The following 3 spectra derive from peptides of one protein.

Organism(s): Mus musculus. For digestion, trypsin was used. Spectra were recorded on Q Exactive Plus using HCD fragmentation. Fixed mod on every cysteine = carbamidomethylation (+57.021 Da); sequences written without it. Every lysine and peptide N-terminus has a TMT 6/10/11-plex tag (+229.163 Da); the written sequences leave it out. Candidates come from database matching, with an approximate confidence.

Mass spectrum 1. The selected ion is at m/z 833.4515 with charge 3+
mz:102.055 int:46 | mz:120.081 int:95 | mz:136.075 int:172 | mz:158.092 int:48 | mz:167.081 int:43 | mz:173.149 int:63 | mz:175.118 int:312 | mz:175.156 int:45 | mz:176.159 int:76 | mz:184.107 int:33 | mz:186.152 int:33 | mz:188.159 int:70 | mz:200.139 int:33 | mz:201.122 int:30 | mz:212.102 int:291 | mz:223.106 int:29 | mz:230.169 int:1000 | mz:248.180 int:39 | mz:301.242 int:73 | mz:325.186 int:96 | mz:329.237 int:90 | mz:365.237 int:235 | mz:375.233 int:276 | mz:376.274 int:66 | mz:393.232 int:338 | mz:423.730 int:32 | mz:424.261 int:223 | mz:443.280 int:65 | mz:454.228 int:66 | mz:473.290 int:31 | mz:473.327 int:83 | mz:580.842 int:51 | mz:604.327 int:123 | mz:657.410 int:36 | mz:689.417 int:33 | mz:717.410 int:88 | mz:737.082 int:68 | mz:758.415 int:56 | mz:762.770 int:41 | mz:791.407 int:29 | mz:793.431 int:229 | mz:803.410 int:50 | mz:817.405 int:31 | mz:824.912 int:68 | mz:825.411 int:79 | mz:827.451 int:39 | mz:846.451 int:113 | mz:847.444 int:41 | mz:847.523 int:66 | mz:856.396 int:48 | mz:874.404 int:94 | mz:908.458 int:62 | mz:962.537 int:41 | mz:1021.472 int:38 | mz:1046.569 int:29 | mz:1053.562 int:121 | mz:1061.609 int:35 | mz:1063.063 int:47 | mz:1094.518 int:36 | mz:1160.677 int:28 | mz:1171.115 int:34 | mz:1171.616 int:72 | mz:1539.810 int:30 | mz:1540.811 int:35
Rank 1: YPNIELSYEVVDKDSIR (firm, 99%)
Peak labels:
ion	m/z
E immonium	102.055
Y immonium	136.075
y1-NH3	158.092
y1	175.118
tag ion	230.169
internal-PNI	325.186
a1	365.237
y3	375.233
b1	393.232
y5^2+	424.261
internal-PNIE	454.228
y8^2+	580.842
b3	604.327
a4	689.417
b4	717.410
precursor-H2O^3+	827.451
b5	846.451
y5	847.523
y6	962.537
b7	1046.569
y16^2+	1053.562
y7	1061.609
y8	1160.677
y11	1539.810
y11 isotope	1540.811

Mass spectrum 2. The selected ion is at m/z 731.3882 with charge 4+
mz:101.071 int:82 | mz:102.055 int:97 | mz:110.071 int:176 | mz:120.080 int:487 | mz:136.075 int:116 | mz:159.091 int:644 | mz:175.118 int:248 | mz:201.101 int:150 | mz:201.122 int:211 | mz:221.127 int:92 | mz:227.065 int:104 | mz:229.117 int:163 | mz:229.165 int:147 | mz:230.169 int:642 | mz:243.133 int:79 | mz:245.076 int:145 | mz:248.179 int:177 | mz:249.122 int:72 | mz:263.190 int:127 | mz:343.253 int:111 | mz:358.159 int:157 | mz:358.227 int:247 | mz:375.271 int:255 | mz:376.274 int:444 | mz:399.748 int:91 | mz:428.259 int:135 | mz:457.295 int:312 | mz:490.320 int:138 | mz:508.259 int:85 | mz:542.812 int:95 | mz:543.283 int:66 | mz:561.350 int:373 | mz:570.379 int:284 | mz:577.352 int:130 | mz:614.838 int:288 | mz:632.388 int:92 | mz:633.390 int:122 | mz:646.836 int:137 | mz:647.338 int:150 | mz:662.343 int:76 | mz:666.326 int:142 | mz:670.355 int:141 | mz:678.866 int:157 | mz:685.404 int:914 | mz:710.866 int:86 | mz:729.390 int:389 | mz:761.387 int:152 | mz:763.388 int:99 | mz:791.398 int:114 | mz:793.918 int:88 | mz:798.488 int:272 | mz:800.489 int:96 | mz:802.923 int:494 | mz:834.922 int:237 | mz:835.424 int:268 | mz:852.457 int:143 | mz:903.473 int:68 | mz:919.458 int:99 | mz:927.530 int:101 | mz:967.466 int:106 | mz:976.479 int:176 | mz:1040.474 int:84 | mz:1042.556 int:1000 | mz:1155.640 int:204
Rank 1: QVLDLEDLVFTQGSHFM(ox)ANKR (firm, 99%)
Peak labels:
ion	m/z
Q immonium	101.071
E immonium	102.055
H immonium	110.071
F immonium	120.080
y1	175.118
tag ion	230.169
internal-DLE	358.159
b1	358.227
b2	457.295
b3	570.379
y9-CH4SO^2+	614.838
y9^2+	646.836
y9^2+ isotope	647.338
y10-CH4SO^2+	678.866
b4	685.404
y10^2+	710.866
y11-CH4SO^2+	729.390
y11^2+	761.387
b5	798.488
y5-CH4SO	800.489
y12-CH4SO^2+	802.923
y12^2+	834.922
y12^2+ isotope	835.424
b6	927.530
b7	1042.556
b8	1155.640

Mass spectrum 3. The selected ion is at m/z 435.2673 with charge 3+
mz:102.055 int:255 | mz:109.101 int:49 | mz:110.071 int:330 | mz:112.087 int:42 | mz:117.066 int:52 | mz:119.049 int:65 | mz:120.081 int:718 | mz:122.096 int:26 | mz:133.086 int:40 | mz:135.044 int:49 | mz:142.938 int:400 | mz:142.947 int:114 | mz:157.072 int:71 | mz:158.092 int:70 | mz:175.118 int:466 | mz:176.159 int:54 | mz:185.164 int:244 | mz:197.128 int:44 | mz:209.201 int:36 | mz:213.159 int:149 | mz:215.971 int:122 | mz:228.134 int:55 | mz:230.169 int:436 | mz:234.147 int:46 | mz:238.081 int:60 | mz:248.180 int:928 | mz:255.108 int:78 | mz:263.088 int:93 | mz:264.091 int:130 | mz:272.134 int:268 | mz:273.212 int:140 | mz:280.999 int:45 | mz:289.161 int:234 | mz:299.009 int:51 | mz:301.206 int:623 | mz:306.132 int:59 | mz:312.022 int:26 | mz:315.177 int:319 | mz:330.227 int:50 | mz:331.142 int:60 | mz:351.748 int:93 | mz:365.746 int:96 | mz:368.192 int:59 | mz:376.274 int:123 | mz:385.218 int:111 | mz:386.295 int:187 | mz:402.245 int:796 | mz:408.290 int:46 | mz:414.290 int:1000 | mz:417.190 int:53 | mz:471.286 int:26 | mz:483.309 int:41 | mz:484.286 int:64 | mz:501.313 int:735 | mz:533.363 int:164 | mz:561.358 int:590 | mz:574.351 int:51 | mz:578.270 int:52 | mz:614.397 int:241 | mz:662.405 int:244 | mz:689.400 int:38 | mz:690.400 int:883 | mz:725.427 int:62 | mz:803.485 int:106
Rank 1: AIFEIVLNR (firm, 99%)
Peak labels:
ion	m/z
E immonium	102.055
R-NH3 immonium	112.087
F immonium	120.081
y1-NH3	158.092
y1	175.118
internal-IV-CO	185.164
internal-IV	213.159
internal-LN	228.134
tag ion	230.169
y2-NH3	272.134
a1	273.212
y2	289.161
b1	301.206
y3-NH3	385.218
a2	386.295
y3	402.245
b2	414.290
y4-NH3	484.286
y4	501.313
a3	533.363
b3	561.358
y5	614.397
a4	662.405
b4	690.400
y6-H2O	725.427
b5	803.485

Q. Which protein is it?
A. U5 small nuclear ribonucleoprotein 200 kDa helicase (Snrnp200, Q6P4T2).